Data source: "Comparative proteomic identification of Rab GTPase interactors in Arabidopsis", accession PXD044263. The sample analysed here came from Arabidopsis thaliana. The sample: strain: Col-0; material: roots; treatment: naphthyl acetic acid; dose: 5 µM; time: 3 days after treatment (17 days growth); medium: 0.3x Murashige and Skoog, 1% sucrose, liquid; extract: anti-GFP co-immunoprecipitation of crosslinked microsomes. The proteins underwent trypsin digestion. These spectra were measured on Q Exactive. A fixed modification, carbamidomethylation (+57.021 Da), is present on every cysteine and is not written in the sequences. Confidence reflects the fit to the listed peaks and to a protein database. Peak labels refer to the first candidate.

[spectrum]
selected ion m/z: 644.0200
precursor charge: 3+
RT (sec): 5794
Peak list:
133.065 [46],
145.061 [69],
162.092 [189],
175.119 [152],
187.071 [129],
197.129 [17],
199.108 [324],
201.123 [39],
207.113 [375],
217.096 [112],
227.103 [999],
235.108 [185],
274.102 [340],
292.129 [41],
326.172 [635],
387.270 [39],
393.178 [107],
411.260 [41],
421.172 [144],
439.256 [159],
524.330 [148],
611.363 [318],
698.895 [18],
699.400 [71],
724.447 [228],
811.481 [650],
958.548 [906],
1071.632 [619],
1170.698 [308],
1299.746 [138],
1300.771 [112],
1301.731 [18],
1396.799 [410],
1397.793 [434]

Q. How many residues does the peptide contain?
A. It contains 17 residues.

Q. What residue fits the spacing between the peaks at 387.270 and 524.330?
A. The gap comes to 137.060. The residue that fits is histidine (H), residue mass 137.059.

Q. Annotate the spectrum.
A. 175.119 -> y(1); 387.270 -> y(3); 524.330 -> y(4); 611.363 -> y(5); 724.447 -> y(6); 811.481 -> y(7); 958.548 -> y(8); 1071.632 -> y(9); 1170.698 -> y(10); 1299.746 -> y(11); 1396.799 -> y(12); 698.895 -> y(12)++; 235.108 -> b(2); 292.129 -> b(3); 421.172 -> b(4); 217.096 -> b(2)-H2O; 207.113 -> a(2); 393.178 -> a(4); 145.061 -> internal SG; 187.071 -> internal GE; 199.108 -> internal PE-CO; 201.123 -> internal SL; 227.103 -> internal PE; 274.102 -> internal SGE; 326.172 -> internal PEV; 439.256 -> internal IPEV; 1397.793 -> y(12) isotope

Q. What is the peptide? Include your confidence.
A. FSGEIPEVLFSLSHLVR
Chance of being right: 0.99

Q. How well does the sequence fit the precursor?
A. Since the calculated m/z is 644.0193, the error works out to +1.1 ppm.